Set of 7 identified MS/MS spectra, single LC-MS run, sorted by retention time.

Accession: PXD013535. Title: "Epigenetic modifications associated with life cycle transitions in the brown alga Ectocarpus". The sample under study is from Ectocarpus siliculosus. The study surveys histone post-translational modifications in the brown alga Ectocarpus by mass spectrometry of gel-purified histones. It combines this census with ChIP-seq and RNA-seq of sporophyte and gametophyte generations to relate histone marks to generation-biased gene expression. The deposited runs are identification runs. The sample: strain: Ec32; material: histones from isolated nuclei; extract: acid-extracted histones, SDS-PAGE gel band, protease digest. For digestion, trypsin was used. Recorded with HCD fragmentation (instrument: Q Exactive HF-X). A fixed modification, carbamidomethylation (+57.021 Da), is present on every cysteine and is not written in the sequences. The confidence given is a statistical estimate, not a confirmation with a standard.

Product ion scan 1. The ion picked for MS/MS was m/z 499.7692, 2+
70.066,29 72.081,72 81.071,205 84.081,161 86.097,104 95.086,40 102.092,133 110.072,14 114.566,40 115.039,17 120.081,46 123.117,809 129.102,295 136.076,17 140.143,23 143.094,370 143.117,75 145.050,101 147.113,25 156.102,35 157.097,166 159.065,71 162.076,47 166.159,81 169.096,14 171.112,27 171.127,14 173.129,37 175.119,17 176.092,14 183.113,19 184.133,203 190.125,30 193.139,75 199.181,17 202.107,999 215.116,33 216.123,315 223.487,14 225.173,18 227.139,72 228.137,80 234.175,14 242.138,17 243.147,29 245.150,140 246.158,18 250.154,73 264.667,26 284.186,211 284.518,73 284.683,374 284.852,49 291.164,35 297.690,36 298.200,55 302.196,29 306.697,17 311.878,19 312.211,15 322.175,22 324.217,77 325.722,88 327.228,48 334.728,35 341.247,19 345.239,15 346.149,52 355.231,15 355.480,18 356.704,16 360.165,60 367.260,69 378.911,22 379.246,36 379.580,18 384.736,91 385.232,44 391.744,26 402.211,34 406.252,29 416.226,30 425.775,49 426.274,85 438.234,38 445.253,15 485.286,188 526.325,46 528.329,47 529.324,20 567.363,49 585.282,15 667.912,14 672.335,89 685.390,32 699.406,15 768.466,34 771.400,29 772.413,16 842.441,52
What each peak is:
ion	m/z
y1+ +K	147.113
y3+ +GS	291.164
y4+ +F	438.234
y6+ +SF	672.335
y7+ +V	771.400
y8+ +A	842.441
b2+ +GV	157.097
b3+ +A	228.137
a2+	129.102
Imm-V	72.081
Imm-K-NH3	84.081
Imm-F	120.081
Ranking:
1. GVAVSFFGSK - 90%
Molecular formula: C47H71N11O13 | Precursor error: +0.6 ppm | Matched intensity: 14% | Organism: Ectocarpus siliculosus | Precursor neutral mass: 997.524 Da | Residues whose order the peaks leave open: G1-V2, S5-F6, G8-S9

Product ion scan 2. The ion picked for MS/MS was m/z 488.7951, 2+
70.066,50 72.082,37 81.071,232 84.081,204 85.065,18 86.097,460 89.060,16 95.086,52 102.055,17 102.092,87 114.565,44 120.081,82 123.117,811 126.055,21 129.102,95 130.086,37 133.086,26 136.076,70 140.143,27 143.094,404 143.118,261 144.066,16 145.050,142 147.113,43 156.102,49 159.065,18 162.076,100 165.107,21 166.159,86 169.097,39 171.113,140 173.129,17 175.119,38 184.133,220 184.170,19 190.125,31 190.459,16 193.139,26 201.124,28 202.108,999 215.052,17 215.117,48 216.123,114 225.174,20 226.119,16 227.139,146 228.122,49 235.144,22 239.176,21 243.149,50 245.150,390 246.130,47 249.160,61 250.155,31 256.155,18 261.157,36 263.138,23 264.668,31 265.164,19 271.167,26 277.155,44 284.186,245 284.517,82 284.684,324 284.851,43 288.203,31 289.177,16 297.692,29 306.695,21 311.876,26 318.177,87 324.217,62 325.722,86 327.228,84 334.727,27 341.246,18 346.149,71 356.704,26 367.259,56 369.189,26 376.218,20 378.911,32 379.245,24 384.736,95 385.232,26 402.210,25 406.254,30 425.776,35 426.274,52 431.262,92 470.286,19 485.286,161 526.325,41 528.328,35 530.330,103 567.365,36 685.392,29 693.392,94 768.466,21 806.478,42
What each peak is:
ion	m/z
y1+ +K	147.113
y2+ +N	261.157
y3+ +G	318.177
y4+ +L	431.262
y5+ +V	530.330
y6+ +Y	693.392
y7+ +L	806.478
b2+ +GL	171.113
y1-H2O+	129.102
y1-NH3+	130.086
a2+	143.118
Imm-V	72.082
Imm-K-NH3	84.081
Imm-L/I	86.097
Imm-Y	136.076
Ranking:
1. GLLYVLGNK - 99%
Molecular formula: C46H77N11O12 | Precursor error: +0.3 ppm | Matched intensity: 21% | Organism: Ectocarpus siliculosus | Precursor neutral mass: 975.576 Da | Residues whose order the peaks leave open: G1-L2

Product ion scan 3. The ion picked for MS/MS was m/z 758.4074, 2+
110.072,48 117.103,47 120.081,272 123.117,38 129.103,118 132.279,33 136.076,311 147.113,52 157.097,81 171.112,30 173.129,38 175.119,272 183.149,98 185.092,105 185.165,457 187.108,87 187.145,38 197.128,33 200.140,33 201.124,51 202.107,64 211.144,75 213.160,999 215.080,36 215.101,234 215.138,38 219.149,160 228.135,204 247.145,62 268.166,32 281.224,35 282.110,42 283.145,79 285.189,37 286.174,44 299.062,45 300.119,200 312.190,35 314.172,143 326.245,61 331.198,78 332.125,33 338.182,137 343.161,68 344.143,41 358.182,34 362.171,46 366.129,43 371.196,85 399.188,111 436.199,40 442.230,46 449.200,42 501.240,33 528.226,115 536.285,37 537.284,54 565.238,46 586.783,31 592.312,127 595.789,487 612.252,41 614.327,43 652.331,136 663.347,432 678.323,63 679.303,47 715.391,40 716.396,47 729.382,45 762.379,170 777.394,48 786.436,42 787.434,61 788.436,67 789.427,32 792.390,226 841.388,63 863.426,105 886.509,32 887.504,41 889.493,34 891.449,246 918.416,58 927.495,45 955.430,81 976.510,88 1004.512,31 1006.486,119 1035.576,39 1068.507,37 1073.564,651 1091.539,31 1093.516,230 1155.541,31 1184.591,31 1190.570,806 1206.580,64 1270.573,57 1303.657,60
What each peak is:
ion	m/z
y1+ +R	175.119
y2+ +Y	338.182
y5+ +PVE	663.347
y6+ +E	792.390
y8+ +DV	1006.486
y9+ +S	1093.516
y10+ +P	1190.570
y10++	595.789
y11+ +L	1303.657
y11++	652.331
b2+ +VL	213.160
b3+ +L	326.245
y10-H2O++	586.783
a2+	185.165
int PS-CO	157.097
int LP-CO	183.149
int PS	185.092
int DV-CO	187.108
int PV	197.128
int LP	211.144
int DV	215.101
int PSD-H2O	282.110
int PSD	300.119
int DVE	344.143
int PSDV	399.188
Imm-Y	136.076
Ranking:
1. VLLPSDVEPVEYR - 99%
Molecular formula: C69H110N16O22 | Precursor error: +1.4 ppm | Matched intensity: 53% | Organism: Ectocarpus siliculosus | Precursor neutral mass: 1514.800 Da | Residues whose order the peaks leave open: V1-L2, D6-V7, P9-E11

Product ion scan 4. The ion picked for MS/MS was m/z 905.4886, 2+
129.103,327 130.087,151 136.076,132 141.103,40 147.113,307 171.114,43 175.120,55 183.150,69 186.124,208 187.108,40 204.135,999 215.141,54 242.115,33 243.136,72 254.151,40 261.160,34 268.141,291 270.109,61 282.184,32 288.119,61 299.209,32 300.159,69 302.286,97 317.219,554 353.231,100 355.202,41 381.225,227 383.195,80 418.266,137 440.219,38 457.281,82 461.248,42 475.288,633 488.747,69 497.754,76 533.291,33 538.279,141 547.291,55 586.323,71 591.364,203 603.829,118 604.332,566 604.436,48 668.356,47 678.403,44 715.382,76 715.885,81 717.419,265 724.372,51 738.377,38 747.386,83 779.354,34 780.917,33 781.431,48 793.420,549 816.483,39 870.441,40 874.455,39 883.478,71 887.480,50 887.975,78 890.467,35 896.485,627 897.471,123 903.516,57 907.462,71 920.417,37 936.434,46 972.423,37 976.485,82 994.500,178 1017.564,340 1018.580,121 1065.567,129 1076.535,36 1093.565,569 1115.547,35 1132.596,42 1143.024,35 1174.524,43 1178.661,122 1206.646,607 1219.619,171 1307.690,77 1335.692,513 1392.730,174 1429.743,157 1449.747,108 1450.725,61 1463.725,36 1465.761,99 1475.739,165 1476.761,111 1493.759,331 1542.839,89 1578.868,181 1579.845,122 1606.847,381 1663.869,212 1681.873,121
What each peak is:
ion	m/z
y1+ +K	147.113
y2+ +G	204.135
y3+ +L	317.219
y4+ +T	418.266
y5+ +G	475.288
y6+ +E	604.332
y7+ +I	717.419
y8+ +V	816.483
y9+ +S	903.516
y10+ +N	1017.564
y11+ +D	1132.596
y12+ +S	1219.619
y14+ +PI	1429.743
y14++	715.382
y15+ +I	1542.839
b2+ +(pyro)-QR	268.141
b3+ +I	381.225
b5+ +PI	591.364
b7+ +SD	793.420
b8+ +N	907.462
b9+ +S	994.500
b9++	497.754
b10+ +V	1093.565
b10++	547.291
b11+ +I	1206.646
b11++	603.829
b12+ +E	1335.692
b12++	668.356
b14+ +GT	1493.759
b14++	747.386
b15+ +L	1606.847
b16+ +G	1663.869
y1-H2O+	129.103
y1-NH3+	130.087
y2-H2O+	186.124
y2-NH3+	187.108
y3-H2O+	299.209
y5-H2O+	457.281
y6-H2O+	586.323
b4-NH3+	461.248
b9-H2O+	976.485
b9-H2O++	488.747
b10-NH3+	1076.535
b10-H2O++	538.279
b14-H2O+	1475.739
b14-H2O++	738.377
a3+	353.231
a10+	1065.567
a11+	1178.661
a12+	1307.690
a14+	1465.761
p-H2O++	896.485
int LG	171.114
int TL	215.141
int IE	243.136
int EGT-H2O	270.109
int EGT	288.119
int IEG	300.159
y14++ iso1	715.885
Ranking:
1. (pyro)-QRIPISDNSVIEGTLGK - 99%
Molecular formula: C78H132N22O27 | Precursor error: -0.3 ppm | Matched intensity: 82% | Organism: Ectocarpus siliculosus | Precursor neutral mass: 1808.963 Da | Residues whose order the peaks leave open: Q1-R2, P4-I5

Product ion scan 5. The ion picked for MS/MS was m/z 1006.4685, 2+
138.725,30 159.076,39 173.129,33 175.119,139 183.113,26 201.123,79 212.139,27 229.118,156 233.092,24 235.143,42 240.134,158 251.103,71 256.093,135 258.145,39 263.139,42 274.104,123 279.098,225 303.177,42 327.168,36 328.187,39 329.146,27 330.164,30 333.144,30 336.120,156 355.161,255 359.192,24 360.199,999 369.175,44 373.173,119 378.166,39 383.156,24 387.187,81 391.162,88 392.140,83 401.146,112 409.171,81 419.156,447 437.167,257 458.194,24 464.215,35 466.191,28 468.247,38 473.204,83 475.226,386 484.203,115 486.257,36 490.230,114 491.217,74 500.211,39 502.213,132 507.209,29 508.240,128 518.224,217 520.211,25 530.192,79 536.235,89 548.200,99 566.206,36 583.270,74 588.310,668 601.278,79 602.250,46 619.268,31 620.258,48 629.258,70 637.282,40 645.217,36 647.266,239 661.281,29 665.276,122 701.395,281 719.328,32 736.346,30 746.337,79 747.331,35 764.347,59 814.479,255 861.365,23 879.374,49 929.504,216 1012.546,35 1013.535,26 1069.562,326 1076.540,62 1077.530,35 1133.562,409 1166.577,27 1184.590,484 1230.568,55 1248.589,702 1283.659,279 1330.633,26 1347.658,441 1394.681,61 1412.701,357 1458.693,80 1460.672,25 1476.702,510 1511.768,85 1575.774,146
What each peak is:
ion	m/z
y1+ +R	175.119
y2+ +Q	303.177
y3+ +G	360.199
y4+ +D	475.226
y5+ +L	588.310
y6+ +I	701.395
y7+ +L	814.479
y8+ +D	929.504
y9+ +M(ox)	1076.540
y10+ +G	1133.562
y11+ +D	1248.589
y12+ +V	1347.658
y13+ +E	1476.702
y14+ +V	1575.774
b2+ +YD	279.098
b3+ +G	336.120
b4+ +T	437.167
b5+ +V	536.235
b6+ +E	665.276
b7+ +V	764.347
b8+ +D	879.374
y9-CH4SO+	1012.546
y10-CH4SO+	1069.562
y11-CH4SO+	1184.590
y11-H2O+	1230.568
y12-CH4SO+	1283.659
y12-NH3+	1330.633
y13-CH4SO+	1412.701
y13-H2O+	1458.693
y14-CH4SO+	1511.768
b4-H2O+	419.156
b5-H2O+	518.224
b6-H2O+	647.266
b7-H2O+	746.337
b8-H2O+	861.365
a2+	251.103
a4+	409.171
a5+	508.240
a6+	637.282
a7+	736.346
int GT	159.076
int TV-CO	173.129
int TV-H2O	183.113
int TV	201.123
int VE	229.118
int GTV-H2O	240.134
int DGT-H2O	256.093
int GTV	258.145
int DGT	274.104
int VEV	328.187
int TVE	330.164
int DGTV	373.173
int GTVE	387.187
Ranking:
1. YDGTVEVDGM(ox)DLILDGQR - 99%
Molecular formula: C84H134N22O33S | Precursor error: +1.0 ppm | Matched intensity: 80% | Organism: Ectocarpus siliculosus | Precursor neutral mass: 2010.922 Da | Residues whose order the peaks leave open: Y1-D2

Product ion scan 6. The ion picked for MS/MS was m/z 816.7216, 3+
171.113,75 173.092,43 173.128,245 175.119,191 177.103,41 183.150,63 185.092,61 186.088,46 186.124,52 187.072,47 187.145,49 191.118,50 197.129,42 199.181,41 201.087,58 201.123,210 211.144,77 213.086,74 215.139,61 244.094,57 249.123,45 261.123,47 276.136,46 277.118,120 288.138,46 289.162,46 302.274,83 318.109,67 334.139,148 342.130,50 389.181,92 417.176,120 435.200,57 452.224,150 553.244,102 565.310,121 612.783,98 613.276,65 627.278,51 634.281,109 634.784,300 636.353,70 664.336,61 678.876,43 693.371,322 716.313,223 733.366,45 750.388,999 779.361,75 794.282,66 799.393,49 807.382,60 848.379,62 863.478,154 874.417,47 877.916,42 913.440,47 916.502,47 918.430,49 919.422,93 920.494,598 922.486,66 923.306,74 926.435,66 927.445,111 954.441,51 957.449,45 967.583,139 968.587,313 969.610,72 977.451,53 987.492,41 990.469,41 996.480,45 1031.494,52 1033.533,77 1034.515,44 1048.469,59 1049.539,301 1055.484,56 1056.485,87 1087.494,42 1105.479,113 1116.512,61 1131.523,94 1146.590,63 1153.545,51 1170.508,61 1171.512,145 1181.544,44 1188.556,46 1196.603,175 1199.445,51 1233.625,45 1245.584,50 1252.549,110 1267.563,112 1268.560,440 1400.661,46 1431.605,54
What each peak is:
ion	m/z
y1+ +R	175.119
y2+ +N	289.162
y3+ +Y	452.224
y4+ +I	565.310
y5+ +A	636.353
y6+ +G	693.371
y7+ +G	750.388
y8+ +L	863.478
y9+ +G	920.494
y10+ +E	1049.539
y11+ +F	1196.603
b2+ +LT	215.139
b7+	848.379
b8+ +A	919.422
b9+ +E	1048.469
b10+ +G	1105.479
b10++	553.244
b11+ +F	1252.549
y3-NH3+	435.200
y7-NH3+	733.366
y17-H2O++	913.440
b2-H2O+	197.129
b11-CH4SO+	1188.556
b19-NH3++	990.469
a2+	187.145
int GGA	186.088
int EGF	334.139
Ranking:
1. LTM(ox)KDNEAEGFFEGLGGAIYNR - 99%
Molecular formula: C107H162N28O36S | Precursor error: +0.1 ppm | Matched intensity: 41% | Organism: Ectocarpus siliculosus | Precursor neutral mass: 2447.143 Da | Residues whose order the peaks leave open: L1-T2, M3-E7

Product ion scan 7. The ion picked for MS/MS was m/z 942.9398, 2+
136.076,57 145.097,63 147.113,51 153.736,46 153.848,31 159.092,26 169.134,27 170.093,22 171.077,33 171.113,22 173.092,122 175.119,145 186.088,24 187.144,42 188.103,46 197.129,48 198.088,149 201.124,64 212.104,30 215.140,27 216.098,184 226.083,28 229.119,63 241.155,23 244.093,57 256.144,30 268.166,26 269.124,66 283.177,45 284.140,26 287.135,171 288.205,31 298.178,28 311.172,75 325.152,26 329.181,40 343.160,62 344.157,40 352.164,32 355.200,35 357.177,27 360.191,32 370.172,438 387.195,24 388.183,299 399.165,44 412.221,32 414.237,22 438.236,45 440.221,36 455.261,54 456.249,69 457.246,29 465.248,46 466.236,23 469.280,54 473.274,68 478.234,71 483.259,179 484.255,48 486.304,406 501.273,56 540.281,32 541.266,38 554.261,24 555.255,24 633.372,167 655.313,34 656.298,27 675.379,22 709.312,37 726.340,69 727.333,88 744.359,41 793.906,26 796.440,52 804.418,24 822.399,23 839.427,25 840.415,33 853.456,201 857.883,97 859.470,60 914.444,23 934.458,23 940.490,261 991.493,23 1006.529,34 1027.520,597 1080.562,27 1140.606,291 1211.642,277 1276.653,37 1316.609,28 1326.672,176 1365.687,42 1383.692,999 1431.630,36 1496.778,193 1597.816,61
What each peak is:
ion	m/z
y1+ +K	147.113
y11+	1316.609
y12+ +D	1431.630
y14++ +PW	857.883
b2+ +GL	171.113
b3+ +P	268.166
b12-H2O++	656.298
Imm-W	159.092
Ranking:
1. GLPWDTSDDDVKDFFK - 85%
Molecular formula: C86H121N19O29 | Precursor error: +3.9 ppm | Matched intensity: 4% | Organism: Ectocarpus siliculosus | Precursor neutral mass: 1883.865 Da | Residues whose order the peaks leave open: G1-L2, T6-F15
Another precursor seems to contribute: TANTIGDALSSGYFPTLR [z=2] - b2+ 173.092, y1+ 175.119, b3+ 287.135, y2+ 288.205, b4+ 388.183, y4+ 486.304, y5+ 633.372, y6+ 796.440, y7+ 853.456, y8+ 940.490, y9+ 1027.520, y10+ 1140.606, y11+ 1211.642, y12+ 1326.672, y13+ 1383.692, y14+ 1496.778, y15+ 1597.816